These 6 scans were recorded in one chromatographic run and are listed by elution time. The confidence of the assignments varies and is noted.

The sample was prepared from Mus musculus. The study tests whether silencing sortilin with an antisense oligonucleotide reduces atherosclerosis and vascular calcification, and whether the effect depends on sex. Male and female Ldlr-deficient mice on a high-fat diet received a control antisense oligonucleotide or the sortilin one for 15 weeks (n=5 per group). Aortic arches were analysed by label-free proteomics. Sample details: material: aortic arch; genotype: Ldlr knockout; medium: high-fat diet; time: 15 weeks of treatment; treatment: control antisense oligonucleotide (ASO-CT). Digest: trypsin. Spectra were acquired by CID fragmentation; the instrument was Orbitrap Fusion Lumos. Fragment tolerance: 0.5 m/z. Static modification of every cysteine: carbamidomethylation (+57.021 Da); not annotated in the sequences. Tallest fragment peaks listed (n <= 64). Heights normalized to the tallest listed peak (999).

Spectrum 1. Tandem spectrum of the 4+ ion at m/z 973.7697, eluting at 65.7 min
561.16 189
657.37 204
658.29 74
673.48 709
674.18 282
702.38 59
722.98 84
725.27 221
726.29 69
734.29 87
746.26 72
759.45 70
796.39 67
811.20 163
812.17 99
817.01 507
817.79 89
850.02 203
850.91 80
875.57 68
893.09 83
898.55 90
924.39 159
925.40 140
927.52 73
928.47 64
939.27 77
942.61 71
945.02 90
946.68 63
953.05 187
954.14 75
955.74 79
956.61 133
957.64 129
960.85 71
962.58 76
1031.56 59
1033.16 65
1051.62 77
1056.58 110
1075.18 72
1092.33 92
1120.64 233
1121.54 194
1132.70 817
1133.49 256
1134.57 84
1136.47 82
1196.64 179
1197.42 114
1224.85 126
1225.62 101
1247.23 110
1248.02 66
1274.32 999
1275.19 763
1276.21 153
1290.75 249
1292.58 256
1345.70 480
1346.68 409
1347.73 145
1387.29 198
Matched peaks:
1274.32,b23(2+)
673.48,y13(2+)
817.01,b22(3+)
1345.70,y13
1346.68,y13 13C
1120.64,y11
725.27,y7
1121.54,y11 13C
924.39,y9
1224.85,b22(2+)
1056.58,b29(3+)
722.98,y14(2+)
1136.47,y22(2+)
942.61,y18-18(2+)
726.29,y7 13C
1031.56,b19(2+)
Peptide: DREAKPVPQEQQTLPSVSAEQEVPQPVQAPASLLPK (good)
Calculated mass: 3891.0378 Da
Mass error: +3.1 ppm
Explained intensity: 39%
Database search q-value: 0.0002
Observed mass: 3891.050 Da
Stretches of unproven order: D1-L14, P15-A19, E20-E22, P24-Q25, P26-V27, Q28-A29, P30-K36

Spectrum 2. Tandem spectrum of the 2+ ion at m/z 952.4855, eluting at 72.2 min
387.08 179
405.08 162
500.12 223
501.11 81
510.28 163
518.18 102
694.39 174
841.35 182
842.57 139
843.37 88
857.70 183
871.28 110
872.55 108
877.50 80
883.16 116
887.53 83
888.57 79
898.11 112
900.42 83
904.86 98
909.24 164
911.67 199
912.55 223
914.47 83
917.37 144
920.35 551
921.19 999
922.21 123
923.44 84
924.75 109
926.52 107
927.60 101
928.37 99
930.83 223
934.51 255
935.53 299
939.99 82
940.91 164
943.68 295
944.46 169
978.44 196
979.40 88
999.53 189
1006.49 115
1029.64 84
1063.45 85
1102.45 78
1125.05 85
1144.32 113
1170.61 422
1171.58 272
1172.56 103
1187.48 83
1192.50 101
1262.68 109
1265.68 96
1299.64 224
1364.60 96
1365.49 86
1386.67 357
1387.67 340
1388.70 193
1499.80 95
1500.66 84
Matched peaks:
1170.61,y11
1386.67,y13
1387.67,y13 13C
943.68,precursor-18(2+)
1171.58,y11 13C
1299.64,y12
500.12,b4-18
999.53,y9
841.35,y7
387.08,b3-18
694.39,y6
510.28,y4
405.08,b3
518.18,b4
1192.50,b11-18
1499.80,y14
1063.45,b10
1500.66,y14 13C
Peptide: (ac)-M(ox)NTLSEGNGTFAIHLLK (firm)
Calculated mass: 1902.9509 Da
Mass error: +2.9 ppm
Explained intensity: 34%
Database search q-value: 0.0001
Observed mass: 1902.956 Da
Stretches of unproven order: M1-T3, G7-N8, G9-T10, A12-I13, H14-K17

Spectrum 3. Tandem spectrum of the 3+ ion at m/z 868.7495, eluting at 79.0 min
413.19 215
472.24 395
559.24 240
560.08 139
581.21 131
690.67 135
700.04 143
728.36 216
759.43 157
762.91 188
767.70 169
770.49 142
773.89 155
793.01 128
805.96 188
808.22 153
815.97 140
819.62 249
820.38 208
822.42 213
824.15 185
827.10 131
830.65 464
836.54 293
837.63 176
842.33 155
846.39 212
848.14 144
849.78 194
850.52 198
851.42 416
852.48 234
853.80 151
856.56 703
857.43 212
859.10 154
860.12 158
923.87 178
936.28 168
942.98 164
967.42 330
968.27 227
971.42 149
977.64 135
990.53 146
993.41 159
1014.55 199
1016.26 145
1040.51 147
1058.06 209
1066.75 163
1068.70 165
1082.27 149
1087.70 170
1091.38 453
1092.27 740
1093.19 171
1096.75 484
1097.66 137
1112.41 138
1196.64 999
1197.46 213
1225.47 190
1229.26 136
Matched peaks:
1096.75,y22(2+)
472.24,y4
967.42,y9
819.62,b17(2+)
559.24,y5
968.27,y9 13C
413.19,b4
1058.06,b22-18(2+)
820.38,y8
1014.55,b21-18(2+)
1225.47,b13
762.91,b16(2+)
1040.51,b10
581.21,b6
Peptide: EGLLPASDQEAGGPSDIFSSSSPLDK (good)
Calculated mass: 2603.2239 Da
Mass error: +1.1 ppm
Explained intensity: 23%
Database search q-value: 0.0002
Observed mass: 2603.227 Da
Stretches of unproven order: E1-L4, P5-A6, S7-E10, A11-G13, P14-D16, P23-K26

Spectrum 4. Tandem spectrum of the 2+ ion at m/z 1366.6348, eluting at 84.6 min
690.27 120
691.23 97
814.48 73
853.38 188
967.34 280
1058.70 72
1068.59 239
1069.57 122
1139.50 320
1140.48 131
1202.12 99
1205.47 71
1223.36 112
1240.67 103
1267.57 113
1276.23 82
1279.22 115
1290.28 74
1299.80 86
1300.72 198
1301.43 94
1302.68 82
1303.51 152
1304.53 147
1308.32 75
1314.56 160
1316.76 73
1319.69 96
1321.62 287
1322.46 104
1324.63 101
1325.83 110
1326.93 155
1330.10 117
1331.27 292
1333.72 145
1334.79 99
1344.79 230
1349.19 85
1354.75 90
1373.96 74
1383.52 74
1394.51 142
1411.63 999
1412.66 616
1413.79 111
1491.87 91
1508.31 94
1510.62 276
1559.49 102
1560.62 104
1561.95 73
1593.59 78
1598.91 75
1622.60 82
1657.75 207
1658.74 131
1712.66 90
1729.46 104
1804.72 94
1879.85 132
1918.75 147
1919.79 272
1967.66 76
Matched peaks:
1411.63,y13
1412.66,y13 13C
1139.50,y10
1331.27,y23(2+)
1321.62,b11
967.34,y8
1510.62,y14
1068.59,y9
1657.75,y15
853.38,y7
1303.51,b11-18
1918.75,y17
1879.85,b17
1140.48,y10 13C
1658.74,y15 13C
1069.57,y9 13C
690.27,y6
1267.57,y11
1322.46,b11 13C
1804.72,y16
1593.59,b14
814.48,b7
1205.47,b10-17
Peptide: AEILSNWNM(ox)FVGSQATNYGEDLTR (firm)
Calculated mass: 2731.2548 Da
Mass error: +0.1 ppm
Explained intensity: 54%
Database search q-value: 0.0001
Observed mass: 2731.255 Da
Stretches of unproven order: E2-W7, G12-S13, G19-R24

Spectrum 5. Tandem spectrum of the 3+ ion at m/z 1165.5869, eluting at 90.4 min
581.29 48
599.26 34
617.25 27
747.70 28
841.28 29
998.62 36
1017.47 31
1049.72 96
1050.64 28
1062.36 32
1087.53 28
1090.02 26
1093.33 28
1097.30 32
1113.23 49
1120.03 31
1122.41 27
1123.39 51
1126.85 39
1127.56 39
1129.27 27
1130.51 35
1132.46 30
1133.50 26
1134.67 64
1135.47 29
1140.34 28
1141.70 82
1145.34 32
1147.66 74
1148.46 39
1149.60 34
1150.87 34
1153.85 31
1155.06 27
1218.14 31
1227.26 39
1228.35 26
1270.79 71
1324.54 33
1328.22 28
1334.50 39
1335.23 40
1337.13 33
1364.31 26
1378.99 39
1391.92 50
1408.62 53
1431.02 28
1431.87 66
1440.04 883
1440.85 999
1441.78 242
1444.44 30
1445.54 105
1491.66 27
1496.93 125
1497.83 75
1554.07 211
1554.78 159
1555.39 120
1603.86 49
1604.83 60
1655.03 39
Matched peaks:
1440.04,y24(2+)
1554.07,y26(2+)
1555.39,y13
1049.72,y17(2+)
1123.39,y10
1334.50,y22(2+)
599.26,b6-18
1328.22,b23(2+)
617.25,b6
Peptide: TSTVDLPIESQLLWQLDREM(ox)LGLYTENEGK (good)
Calculated mass: 3493.7287 Da
Mass error: +2.9 ppm
Explained intensity: 29%
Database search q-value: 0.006
Observed mass: 3493.739 Da
Stretches of unproven order: T1-V4, D5-L6, P7-I8, E9-L13, W14-D17, R18-M20, L21-L23, Y24-K30

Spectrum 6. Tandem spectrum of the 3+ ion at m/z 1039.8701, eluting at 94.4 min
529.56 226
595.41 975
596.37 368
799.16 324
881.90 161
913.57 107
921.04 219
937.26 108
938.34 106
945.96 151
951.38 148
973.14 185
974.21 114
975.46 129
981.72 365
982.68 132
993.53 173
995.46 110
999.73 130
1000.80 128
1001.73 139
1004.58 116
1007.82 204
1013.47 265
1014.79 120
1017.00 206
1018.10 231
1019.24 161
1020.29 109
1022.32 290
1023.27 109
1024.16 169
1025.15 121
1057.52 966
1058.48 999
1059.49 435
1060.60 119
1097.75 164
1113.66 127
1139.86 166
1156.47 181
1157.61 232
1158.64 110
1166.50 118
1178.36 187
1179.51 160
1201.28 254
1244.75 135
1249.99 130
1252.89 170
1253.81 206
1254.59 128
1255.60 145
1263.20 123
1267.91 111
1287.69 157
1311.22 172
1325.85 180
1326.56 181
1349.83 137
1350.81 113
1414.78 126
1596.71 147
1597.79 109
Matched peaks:
595.41,y5
1057.52,y9
596.37,y5 13C
981.72,b20(2+)
799.16,b17-18(2+)
1156.47,y10
945.96,b19(2+)
1414.78,b15
Peptide: AVLTIDETGTEAAAATVFEAVPM(ox)SMPPILR (speculative); else AVLTIDETGTEAAAATVFEAVPMSM(ox)PPILR (speculative)
Observed mass: 3116.588 Da